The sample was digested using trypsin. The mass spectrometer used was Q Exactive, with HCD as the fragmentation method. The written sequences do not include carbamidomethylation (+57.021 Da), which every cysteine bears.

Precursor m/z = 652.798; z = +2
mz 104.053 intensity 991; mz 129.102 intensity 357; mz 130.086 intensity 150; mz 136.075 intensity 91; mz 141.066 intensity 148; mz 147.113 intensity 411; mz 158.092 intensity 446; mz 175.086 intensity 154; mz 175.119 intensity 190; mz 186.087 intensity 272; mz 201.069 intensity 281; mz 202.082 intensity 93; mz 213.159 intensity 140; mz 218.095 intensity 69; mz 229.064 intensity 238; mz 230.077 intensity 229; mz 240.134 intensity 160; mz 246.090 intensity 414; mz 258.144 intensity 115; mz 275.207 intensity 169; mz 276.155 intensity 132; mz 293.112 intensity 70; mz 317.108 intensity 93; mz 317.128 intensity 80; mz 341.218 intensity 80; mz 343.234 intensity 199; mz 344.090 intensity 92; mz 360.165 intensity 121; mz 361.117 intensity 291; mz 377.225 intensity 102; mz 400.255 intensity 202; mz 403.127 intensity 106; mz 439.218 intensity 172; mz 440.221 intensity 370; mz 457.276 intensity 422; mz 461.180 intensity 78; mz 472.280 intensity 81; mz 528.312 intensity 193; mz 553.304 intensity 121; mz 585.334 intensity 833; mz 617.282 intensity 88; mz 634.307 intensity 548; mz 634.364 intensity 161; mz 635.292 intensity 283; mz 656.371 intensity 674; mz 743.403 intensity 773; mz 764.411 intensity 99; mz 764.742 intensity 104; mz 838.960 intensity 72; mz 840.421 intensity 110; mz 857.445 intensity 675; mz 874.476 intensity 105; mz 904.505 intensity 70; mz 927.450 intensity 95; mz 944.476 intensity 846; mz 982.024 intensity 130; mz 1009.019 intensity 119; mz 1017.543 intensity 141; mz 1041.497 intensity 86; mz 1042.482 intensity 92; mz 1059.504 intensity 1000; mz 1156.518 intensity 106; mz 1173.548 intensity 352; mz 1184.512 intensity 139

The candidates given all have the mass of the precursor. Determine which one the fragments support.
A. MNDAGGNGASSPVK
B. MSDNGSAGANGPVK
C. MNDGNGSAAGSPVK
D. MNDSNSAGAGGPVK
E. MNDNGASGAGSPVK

D, that is, MNDSNSAGAGGPVK. Number of matched b and y ions: 7 for A, 6 for B, 7 for C, 14 for D and 7 for E.

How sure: 99%
Annotation:
| m/z | ion |
|---|---|
| 147.11 | y1 |
| 343.23 | y3 |
| 400.26 | y4 |
| 457.28 | y5 |
| 528.31 | y6 |
| 585.33 | y7 |
| 656.37 | y8 |
| 743.40 | y9 |
| 857.45 | y10 |
| 944.48 | y11 |
| 1059.50 | y12 |
| 1173.55 | y13 |
| 246.09 | b2 |
| 361.12 | b3 |
| 129.10 | y1-H2O |
| 130.09 | y1-NH3 |
| 840.42 | y10-NH3 |
| 927.45 | y11-NH3 |
| 1041.50 | y12-H2O |
| 1042.48 | y12-NH3 |
| 1156.52 | y13-NH3 |
| 229.06 | b2-NH3 |
| 344.09 | b3-NH3 |
| 218.10 | a2 |
| 186.09 | int. GAG |
| 202.08 | int. SN |
| 230.08 | int. ND |
| 317.11 | int. NDS |
| 104.05 | imm. M |